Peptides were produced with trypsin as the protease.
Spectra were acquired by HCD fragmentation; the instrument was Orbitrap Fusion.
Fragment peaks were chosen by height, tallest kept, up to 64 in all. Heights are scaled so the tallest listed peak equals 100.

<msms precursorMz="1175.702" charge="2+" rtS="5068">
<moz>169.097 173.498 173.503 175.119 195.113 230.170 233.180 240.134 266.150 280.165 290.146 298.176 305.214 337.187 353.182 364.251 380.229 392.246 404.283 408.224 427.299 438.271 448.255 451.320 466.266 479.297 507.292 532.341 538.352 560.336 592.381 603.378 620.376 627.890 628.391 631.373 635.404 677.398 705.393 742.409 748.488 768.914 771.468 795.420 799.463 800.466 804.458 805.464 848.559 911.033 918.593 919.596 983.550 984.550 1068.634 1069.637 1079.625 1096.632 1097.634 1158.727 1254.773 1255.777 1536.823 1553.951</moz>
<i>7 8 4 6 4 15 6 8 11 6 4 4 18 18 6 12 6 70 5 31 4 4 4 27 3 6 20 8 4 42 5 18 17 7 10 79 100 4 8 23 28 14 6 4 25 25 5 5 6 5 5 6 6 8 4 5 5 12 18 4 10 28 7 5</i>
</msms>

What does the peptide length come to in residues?
A total of 19 residues.

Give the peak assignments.
635.404 y3, 631.373 b4, 392.246 b1, 560.336 b3, 408.224 internal-PAAPA, 748.488 y4, 451.320 y1, 800.466 b6 isotope, 799.463 b6, 507.292 internal-PPAAAV, 337.187 internal-PAAP, 603.378 a4, 305.214 cleaved tag, 1096.632 b9, 364.251 a1, 266.150 internal-PAP, 1254.773 y10, 628.391 y10^2+ isotope, 532.341 a3, 240.134 internal-PAA, 169.097 internal-PA, 627.890 y10^2+, 983.550 b8, 280.165 internal-PSL-18, 771.468 a6, 353.182 internal-PAPS, 1069.637 a9 isotope, 918.593 y6, 538.352 y2, 298.176 internal-PSL, 1068.634 a9, 195.113 internal-PP, 466.266 internal-PAPSL

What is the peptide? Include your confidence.
[TMTpro]-SPAAPAPSLPPAAAVLPSK[TMTpro]
Confidence in the match: 99%

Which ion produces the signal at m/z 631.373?
It is b4 at m/z 631.373: the first 4 residues (SPAA), charge 1+.

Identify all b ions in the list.
b1, b3, b4, b6, b8 and b9.